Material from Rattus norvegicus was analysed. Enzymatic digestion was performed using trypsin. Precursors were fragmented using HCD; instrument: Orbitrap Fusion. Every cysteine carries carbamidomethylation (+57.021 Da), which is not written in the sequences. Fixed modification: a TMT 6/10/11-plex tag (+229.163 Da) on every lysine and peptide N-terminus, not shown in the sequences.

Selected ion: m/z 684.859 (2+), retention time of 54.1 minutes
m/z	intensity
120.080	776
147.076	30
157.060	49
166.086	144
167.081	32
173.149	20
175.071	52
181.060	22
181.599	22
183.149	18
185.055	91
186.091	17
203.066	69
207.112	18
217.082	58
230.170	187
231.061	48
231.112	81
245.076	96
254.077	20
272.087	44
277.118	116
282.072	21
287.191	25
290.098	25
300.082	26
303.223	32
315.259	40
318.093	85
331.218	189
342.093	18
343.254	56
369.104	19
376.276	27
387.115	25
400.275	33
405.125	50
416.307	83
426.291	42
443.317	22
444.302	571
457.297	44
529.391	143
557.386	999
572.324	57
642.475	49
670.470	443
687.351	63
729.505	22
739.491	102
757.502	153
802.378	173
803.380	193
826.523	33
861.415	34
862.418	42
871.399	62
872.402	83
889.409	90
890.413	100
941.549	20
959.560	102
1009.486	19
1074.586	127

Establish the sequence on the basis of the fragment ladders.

Precursor record: m/z 684.859 | charge 2+ | neutral mass 1367.703 Da.

The b series goes from the N-terminus, and its starting value is a proton (1.007):
b1 331.218: +330.211 = T with the terminal +229.16
b2 444.302: +113.084 = L/I
b3 557.386: +113.084 = L/I
b4 670.470: +113.084 = L/I
b5 757.502: +87.032 = S
b7 959.560: +202.058 = a gap (could be A + M, or D + S, in either order)
b8 1074.586: +115.026 = D
What is left from the last b ion to MH+ less water: 276.11 = a gap (could be E + F, in either order)

So far the sequence reads TLLLS[gap 202.058]D[gap 276.11], with masses in place of the unread parts. L stands for leucine or isoleucine, which have the same mass.

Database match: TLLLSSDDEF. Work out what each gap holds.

202.058 = SD (calculated 202.059)
276.11 = EF (calculated 276.111)
Whole peptide: calculated 1367.702 Da, measured 1367.703.

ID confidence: almost certain, 99%
Marked peaks: 166.086 y1; 331.218 b1; 444.302 b2; 557.386 b3; 670.470 b4; 757.502 b5; 959.560 b7; 1074.586 b8; 277.118 y2-H2O; 426.291 b2-H2O; 739.491 b5-H2O; 826.523 b6-H2O; 941.549 b7-H2O; 303.223 a1; 416.307 a2; 529.391 a3; 642.475 a4; 729.505 a5; 147.076 internal SS-CO; 157.060 internal SS-H2O; 175.071 internal SS; 185.055 internal SD-H2O; 203.066 internal SD; 217.082 internal DE-CO; 231.061 internal DD; 245.076 internal DE; 272.087 internal SSD-H2O; 290.098 internal SSD; 300.082 internal SDD-H2O; 318.093 internal SDD; 405.125 internal SSDD; 120.080 imm(F); 230.170 whole tag